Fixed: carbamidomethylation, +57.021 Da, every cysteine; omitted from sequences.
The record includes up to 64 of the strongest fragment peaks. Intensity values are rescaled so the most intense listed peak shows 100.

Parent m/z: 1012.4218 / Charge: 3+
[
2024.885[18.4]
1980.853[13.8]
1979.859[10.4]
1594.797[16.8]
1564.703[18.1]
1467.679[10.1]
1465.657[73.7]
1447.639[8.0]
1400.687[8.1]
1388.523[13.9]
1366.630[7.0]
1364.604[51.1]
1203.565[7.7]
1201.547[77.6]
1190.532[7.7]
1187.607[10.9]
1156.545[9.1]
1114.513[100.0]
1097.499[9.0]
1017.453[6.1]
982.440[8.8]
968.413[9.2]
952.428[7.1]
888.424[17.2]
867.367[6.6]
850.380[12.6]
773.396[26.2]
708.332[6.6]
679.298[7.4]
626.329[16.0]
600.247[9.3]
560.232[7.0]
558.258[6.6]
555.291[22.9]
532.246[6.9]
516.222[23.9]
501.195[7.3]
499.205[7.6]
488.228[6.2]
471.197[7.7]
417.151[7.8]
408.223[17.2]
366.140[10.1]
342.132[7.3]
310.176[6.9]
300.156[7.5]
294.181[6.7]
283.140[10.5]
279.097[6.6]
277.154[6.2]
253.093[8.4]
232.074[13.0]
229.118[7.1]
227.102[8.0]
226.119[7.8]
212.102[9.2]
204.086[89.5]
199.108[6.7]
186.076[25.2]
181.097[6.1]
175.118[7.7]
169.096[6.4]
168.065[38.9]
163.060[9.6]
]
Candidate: unknown
Neutral mass: 3034.244 Da

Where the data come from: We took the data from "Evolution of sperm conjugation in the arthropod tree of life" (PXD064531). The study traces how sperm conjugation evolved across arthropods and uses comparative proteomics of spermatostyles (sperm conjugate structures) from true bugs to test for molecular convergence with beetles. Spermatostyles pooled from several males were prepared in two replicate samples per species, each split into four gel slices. Enzymatic digestion was performed using trypsin. For these measurements the instrument was Orbitrap Fusion Lumos.